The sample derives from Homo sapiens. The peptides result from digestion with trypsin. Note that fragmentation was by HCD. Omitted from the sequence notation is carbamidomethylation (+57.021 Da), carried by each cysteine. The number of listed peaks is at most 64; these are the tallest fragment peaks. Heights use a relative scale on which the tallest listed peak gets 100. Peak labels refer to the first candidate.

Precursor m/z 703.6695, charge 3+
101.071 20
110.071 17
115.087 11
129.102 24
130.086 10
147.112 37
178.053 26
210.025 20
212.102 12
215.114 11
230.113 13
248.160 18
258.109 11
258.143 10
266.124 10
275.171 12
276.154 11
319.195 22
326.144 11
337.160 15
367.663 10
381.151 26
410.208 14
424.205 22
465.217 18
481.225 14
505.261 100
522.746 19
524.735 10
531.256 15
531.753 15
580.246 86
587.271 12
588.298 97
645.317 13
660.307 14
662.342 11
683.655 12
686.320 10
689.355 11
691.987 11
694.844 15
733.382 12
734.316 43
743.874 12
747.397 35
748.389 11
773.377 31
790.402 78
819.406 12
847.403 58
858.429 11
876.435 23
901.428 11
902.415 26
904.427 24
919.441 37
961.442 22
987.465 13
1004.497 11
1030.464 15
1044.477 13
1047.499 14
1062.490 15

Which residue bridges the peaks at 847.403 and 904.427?
The residue matching the gap of 57.024 is glycine (G), residue mass 57.021.

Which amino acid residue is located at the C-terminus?
Lysine, i.e. K.

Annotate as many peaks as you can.
147.112: y1 +K | 248.160: y2 +T | 319.195: y3 +A | 505.261: y5 +GE | 662.342: y6 +R[Deamidated] | 733.382: y7 +A | 790.402: y8 +G | 919.441: y9 +E | 1047.499: y10 +Q | 337.160: b3 +AQH | 465.217: b4 +Q | 580.246: b5 +D | 734.316: b7 +PG | 367.663: b7++ | 847.403: b8 +L | 424.205: b8++ | 904.427: b9 +G | 961.442: b10 +G | 481.225: b10++ | 1062.490: b11 +T | 531.753: b11++ | 660.307: b13++ +QE | 129.102: y1-H2O | 130.086: y1-NH3 | 645.317: y6-NH3 | 773.377: y8-NH3 | 901.428: y9-H2O | 902.415: y9-NH3 | 1030.464: y10-NH3 | 1044.477: b11-H2O | 522.746: b11-H2O++ | 587.271: b12-NH3++ | 819.406: a8 | 876.435: a9 | 212.102: int. TQ-H2O | 215.114: int. R[Deamidated]G | 230.113: int. TQ | 258.109: int. QE | 266.124: int. QH | 381.151: int. HQD | 101.071: Imm-Q | 110.071: Imm-H

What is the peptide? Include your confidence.
1. AQHQDPGLGGTQEGAR[Deamidated]GEATK (confidence 0.90)